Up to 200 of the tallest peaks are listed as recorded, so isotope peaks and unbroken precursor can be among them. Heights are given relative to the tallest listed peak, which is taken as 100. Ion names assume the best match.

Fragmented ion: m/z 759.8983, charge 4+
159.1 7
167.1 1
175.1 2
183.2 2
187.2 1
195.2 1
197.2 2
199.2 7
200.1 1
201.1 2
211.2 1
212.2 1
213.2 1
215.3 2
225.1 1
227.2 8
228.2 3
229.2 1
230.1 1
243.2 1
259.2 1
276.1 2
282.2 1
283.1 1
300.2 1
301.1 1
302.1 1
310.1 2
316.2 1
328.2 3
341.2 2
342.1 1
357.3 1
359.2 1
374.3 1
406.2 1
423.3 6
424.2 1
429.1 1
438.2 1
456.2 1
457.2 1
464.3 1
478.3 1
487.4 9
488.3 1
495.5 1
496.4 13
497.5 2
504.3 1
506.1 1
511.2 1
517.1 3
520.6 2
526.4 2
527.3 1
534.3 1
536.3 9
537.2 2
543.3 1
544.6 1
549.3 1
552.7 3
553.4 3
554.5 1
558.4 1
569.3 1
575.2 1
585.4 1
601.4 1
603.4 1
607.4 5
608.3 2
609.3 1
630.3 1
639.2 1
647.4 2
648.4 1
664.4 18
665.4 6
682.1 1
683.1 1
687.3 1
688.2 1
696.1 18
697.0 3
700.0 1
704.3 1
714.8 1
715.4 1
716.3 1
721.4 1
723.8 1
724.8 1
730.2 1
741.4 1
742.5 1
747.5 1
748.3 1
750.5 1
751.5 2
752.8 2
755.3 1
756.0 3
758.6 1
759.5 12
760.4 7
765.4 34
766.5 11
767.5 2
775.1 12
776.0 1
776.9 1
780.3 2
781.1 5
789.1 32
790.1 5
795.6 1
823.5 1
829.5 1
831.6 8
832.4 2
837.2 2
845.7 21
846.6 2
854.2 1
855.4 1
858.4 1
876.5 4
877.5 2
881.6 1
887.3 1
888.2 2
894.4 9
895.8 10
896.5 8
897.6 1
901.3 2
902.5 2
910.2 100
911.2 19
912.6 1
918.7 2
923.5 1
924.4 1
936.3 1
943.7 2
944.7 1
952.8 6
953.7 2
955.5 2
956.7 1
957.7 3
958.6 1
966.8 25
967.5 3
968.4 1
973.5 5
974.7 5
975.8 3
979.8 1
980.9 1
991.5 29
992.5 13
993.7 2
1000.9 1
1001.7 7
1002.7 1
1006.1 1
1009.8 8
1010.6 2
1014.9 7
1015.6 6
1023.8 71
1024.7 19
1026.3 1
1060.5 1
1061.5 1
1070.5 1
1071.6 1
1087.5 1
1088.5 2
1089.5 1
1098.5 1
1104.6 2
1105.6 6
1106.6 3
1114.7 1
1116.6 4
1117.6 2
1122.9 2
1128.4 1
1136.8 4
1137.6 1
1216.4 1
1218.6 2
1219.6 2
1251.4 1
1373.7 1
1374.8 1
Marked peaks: 159.1 imm W | 175.1 y1 | 423.3 y3 | 424.2 y3 isotope | 496.4 y9 2+ | 536.3 y4 | 537.2 y4 isotope | 607.4 y5 | 608.3 y5 isotope | 664.4 y6 | 696.1 b11 2+ | 765.4 y7 | 766.5 y7 isotope | 789.1 b12 2+ | 845.7 b13 2+ | 876.5 y8-H2O | 894.4 y8 | 910.2 b14 2+ | 966.8 b15 2+ or y17 2+ | 973.5 y9-H2O | 991.5 y9 | 992.5 y9 isotope | 1023.8 b16 2+ | 1105.6 y10 | 1106.6 y10 isotope | 1136.8 b18 2+
Rank 1: ITYRIWRDTANWLEINPETGAIFTR, 0.99
Mods: none | Molecular formula: C139H210N38O39 | Calculated monoisotopic mass: 3035.5617 Da | Precursor mass error: +0.8 ppm | Intensity explained: 55% | Cleavages seen: 13 of 24 | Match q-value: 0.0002 | Taxon: Mus musculus

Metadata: Sample source (organism): Mus musculus. Sample conditions: material: pancreatic cancer cells; genotype: wild type (parental); extract: cell surface biotinylation enrichment. Proteins were subjected to digestion with trypsin. Fragmentation: HCD; instrument: Orbitrap Fusion Lumos. The fragment scans are low resolution (about ±0.5 m/z).